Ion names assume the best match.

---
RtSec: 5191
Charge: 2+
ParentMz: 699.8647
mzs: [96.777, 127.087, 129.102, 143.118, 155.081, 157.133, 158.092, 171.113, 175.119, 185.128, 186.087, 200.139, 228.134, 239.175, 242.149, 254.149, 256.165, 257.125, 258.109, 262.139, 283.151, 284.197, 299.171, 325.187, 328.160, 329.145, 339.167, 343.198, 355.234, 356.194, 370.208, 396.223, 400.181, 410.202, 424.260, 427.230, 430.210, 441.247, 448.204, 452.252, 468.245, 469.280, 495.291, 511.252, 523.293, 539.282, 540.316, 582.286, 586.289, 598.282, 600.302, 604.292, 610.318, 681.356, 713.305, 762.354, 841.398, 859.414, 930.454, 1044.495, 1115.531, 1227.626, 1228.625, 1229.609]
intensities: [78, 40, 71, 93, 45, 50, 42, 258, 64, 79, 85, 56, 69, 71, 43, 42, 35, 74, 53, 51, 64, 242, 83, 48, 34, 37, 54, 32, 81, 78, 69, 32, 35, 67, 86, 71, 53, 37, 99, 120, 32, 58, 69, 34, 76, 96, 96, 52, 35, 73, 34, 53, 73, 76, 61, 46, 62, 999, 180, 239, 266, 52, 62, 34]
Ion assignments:
y2 +DK	262.139
y4 +AD	448.204
y6 +GV	604.292
y8 +GT	762.354
y9 +P	859.414
y9 2+	430.210
y10 +A	930.454
y11 +N	1044.495
y12 +A	1115.531
y13 +I	1228.625
b2 +VA	171.113
b3 +I	284.197
b4 +A	355.234
b5 +N	469.280
b6 +A	540.316
y1-H2O	129.102
y6-H2O	586.289
y9-H2O	841.398
b5-NH3	452.252
b6-NH3	523.293
a2	143.118
int(PG-CO)	127.087
int(PG)	155.081
int(AI-CO)	157.133
int(AN-CO)	158.092
int(AI)	185.128
int(AN)	186.087
int(GVA)	228.134
int(AIA)	256.165
int(ANA)	257.125
int(IAN)	299.171
int(AIAN)	370.208
Peptide call: VAIANAPGTGVADDK (99%)
Modified residues: none
Theoretical neutral mass: 1397.7151 Da
Mass error: -0.2 ppm
Explained intensity: 69%

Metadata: The proteins had been digested by trypsin. For these measurements the instrument was Q Exactive and fragmentation was done by HCD.